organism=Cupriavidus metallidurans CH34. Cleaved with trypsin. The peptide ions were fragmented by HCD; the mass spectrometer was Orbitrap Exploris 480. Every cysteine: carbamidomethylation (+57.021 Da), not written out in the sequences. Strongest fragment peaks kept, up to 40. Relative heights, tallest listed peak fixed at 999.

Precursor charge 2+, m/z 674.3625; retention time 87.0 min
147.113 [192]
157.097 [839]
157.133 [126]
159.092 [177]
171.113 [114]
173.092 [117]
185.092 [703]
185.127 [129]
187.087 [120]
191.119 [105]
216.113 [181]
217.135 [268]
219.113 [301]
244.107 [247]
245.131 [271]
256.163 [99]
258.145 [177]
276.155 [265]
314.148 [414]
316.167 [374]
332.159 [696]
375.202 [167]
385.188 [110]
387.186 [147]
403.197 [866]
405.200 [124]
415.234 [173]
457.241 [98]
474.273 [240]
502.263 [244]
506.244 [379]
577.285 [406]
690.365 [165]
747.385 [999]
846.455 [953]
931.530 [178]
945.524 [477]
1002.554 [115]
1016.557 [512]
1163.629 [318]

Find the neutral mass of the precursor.
(m/z − 1.00728) × 2 = 1346.710 Da.

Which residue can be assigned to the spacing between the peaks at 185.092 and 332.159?
That is a gap of 147.067, so it matches phenylalanine (F) (residue mass 147.068).

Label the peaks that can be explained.
147.113: y1 +K
276.155: y2 +E
405.200: y3 +E
506.244: y4 +T
577.285: y5 +A
690.365: y6 +I
747.385: y7 +G
846.455: y8 +V
945.524: y9 +V
1016.557: y10 +A
1163.629: y11 +F
185.092: b2 +SP
332.159: b3 +F
403.197: b4 +A
502.263: b5 +V
258.145: y2-H2O
387.186: y3-H2O
314.148: b3-H2O
385.188: b4-H2O
157.097: a2
375.202: a4
474.273: a5
157.133: int IA-CO
171.113: int AV
173.092: int AT
185.127: int IA
191.119: int FA-CO
219.113: int FA
256.163: int VVG
316.167: int PFA
415.234: int PFAV

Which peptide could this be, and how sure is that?
1. SPFAVVGIATEEK [0.99]

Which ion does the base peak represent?
The peak at m/z 747.385 is assigned to y7, which represents the last 7 residues (GIATEEK), charge 1+.

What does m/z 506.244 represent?
The peak at m/z 506.244 comes from y4, that is, the last 4 residues (TEEK), charge 1+.